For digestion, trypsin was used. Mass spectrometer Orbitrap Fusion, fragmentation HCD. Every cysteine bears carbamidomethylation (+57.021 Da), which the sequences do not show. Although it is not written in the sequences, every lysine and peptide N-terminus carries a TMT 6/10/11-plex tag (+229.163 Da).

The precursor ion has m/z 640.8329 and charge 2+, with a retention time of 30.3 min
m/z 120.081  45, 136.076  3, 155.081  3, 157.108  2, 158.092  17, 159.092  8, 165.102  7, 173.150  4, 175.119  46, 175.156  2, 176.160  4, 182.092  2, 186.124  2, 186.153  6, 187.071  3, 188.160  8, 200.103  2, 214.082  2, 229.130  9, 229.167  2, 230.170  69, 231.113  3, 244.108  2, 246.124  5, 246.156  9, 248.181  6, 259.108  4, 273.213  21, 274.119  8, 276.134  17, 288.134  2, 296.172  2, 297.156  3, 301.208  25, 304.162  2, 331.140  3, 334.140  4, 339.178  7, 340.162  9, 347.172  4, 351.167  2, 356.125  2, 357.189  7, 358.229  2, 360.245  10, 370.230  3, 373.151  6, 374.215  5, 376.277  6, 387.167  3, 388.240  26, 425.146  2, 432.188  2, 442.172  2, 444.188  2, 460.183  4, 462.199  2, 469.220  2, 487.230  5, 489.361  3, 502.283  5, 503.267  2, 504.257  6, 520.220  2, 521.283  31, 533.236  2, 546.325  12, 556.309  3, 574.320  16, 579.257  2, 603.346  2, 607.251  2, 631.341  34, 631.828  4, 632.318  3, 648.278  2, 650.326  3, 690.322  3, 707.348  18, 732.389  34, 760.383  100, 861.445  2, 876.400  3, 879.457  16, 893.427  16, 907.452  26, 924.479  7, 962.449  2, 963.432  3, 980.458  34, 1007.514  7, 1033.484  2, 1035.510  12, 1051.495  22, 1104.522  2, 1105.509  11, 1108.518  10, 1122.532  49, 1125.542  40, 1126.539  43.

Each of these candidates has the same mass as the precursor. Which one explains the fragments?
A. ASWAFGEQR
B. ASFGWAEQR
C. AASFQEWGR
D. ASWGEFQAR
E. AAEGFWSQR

Selected: D, ASWGEFQAR.

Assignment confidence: 99%
Fragment ions:
175.119,y1
246.156,y2
374.215,y3
521.283,y4
650.326,y5
707.348,y6
893.427,y7
980.458,y8
301.208,b1
388.240,b2
574.320,b3
631.341,b4
760.383,b5
907.452,b6
1035.510,b7
157.108,y1-H2O
158.092,y1-NH3
229.130,y2-NH3
357.189,y3-NH3
504.257,y4-NH3
690.322,y6-NH3
876.400,y7-NH3
962.449,y8-H2O
963.432,y8-NH3
370.230,b2-H2O
556.309,b3-H2O
273.213,a1
360.245,a2
546.325,a3
603.346,a4
732.389,a5
879.457,a6
1007.514,a7
631.828,precursor-H2O++
632.318,precursor-NH3++
187.071,internal GE
200.103,internal QA
244.108,internal WG
246.124,internal SW-CO
274.119,internal SW
276.134,internal FQ
331.140,internal SWG
334.140,internal GEF
347.172,internal FQA
373.151,internal WGE
460.183,internal SWGE
462.199,internal GEFQ
520.220,internal WGEF
120.081,imm(F)
159.092,imm(W)
230.170,whole tag